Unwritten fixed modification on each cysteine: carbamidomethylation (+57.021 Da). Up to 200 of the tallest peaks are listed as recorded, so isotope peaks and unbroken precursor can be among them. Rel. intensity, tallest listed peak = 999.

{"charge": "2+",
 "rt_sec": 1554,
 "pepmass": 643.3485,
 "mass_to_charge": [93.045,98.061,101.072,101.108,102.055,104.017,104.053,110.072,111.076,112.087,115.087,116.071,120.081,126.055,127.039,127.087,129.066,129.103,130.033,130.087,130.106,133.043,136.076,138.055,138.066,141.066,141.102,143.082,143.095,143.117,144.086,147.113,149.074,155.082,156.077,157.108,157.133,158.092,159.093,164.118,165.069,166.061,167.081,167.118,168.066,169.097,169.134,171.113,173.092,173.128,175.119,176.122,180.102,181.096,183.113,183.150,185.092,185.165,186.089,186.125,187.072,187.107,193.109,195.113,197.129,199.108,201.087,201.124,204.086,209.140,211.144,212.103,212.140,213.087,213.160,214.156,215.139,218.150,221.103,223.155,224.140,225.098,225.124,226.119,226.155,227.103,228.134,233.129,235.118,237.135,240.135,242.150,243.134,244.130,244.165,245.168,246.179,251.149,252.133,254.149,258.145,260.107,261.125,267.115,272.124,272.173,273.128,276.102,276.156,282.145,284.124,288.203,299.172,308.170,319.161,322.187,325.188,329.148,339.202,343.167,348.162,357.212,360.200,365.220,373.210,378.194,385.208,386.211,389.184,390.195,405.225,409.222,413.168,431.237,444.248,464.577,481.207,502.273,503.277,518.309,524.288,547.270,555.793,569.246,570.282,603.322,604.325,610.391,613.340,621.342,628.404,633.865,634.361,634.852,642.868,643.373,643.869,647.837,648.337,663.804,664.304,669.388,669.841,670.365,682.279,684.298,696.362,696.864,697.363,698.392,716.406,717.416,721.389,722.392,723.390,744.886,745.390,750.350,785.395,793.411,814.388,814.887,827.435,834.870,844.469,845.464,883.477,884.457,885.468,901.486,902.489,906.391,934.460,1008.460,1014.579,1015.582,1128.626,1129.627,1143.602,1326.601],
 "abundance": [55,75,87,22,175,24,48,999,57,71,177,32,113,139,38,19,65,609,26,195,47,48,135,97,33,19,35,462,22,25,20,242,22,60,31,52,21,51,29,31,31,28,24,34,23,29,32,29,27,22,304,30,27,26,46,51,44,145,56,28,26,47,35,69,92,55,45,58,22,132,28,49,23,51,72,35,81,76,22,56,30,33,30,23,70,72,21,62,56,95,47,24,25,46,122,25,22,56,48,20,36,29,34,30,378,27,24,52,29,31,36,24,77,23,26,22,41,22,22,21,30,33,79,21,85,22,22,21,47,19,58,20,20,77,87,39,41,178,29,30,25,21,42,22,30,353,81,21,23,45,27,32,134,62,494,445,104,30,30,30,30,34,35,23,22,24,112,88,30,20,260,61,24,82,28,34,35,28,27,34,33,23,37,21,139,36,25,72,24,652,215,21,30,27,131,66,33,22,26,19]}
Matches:
1. AAEIGQLTAAGQR, probability 0.99
Modified residues: none
Monoisotopic mass: 1284.6786 Da
Explained intensity: 32%
Observed mass: 1284.682 Da
Order not shown by the fragments: G11-Q12
Assigned peaks:
- imm. Q, 101.072
- imm. E, 102.055
- imm. R-NH3, 112.087
- a2, 115.087
- b2, 143.082
- b2 isotope, 144.086
- y1-H2O, 157.108
- y1-NH3, 158.092
- y1, 175.119
- y1 isotope, 176.122
- a3, 244.130
- b3, 272.124
- b3 isotope, 273.128
- internal IGQ, 299.172
- a4, 357.212
- y3, 360.200
- b4, 385.208
- y4, 431.237
- y5, 502.273
- y5 isotope, 503.277
- y6, 603.322
- y6 isotope, 604.325
- y7-H2O, 698.392
- y7, 716.406
- y7 isotope, 717.416
- y8-NH3, 827.435
- y8, 844.469
- y9-H2O, 883.477
- y9-NH3, 884.457
- y9-NH3 isotope, 885.468
- y9, 901.486
- y9 isotope, 902.489
- y10, 1014.579
- y10 isotope, 1015.582

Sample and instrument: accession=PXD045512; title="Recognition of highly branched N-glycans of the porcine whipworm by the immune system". This one is from Trichuris suis. The protease here was trypsin. Instrument | Q Exactive.